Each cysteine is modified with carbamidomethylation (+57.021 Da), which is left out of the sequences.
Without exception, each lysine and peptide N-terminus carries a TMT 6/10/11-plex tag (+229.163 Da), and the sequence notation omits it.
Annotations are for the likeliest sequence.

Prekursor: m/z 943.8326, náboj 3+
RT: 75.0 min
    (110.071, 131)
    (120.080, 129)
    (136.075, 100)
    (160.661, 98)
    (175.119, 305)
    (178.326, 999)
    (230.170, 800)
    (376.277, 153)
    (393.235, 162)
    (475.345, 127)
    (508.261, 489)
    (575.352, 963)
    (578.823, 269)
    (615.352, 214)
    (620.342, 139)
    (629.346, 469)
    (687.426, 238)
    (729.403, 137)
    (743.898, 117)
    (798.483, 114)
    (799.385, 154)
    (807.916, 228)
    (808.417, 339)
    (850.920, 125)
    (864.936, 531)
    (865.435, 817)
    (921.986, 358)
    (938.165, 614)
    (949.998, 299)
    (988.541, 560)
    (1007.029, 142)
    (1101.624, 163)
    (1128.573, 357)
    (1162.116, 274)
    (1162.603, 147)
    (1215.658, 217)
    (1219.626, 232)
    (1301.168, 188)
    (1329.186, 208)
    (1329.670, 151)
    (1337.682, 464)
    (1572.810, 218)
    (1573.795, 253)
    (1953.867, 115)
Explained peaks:
175.119: y1 +R
575.352: y5
988.541: y9
1101.624: y10 +I
1215.658: y11 +N
1572.810: y14 +PME
393.235: b1 +Y
508.261: b2 +D
799.385: b4 +QY
578.823: b5^2 +K
629.346: b6^2 +T
807.916: b9^2 +PME
864.936: b10^2 +N
949.998: b12^2 +IG
620.342: b6-H2O^2
1219.626: b17-NH3^2
938.165: prec-NH3^3
136.075: imm Y
230.170: tag ion
808.417: b9^2 M+1
865.435: b10^2 M+1
Peptide call: YDQYKTPMENIGLQDSLLSR (99%)
PTMs: only the fixed ones | Chemical formula: C119[13C]8H203N29[15N]2O39S | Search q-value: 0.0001 | Source protein: DNA replication licensing factor MCM3 (MCM3, P25205) | Species: Homo sapiens

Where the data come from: This one is from Homo sapiens. The sample: material: cultured cells. Protease used: trypsin. Mass spectrometer: Orbitrap Fusion Lumos. Fragmentation method: HCD.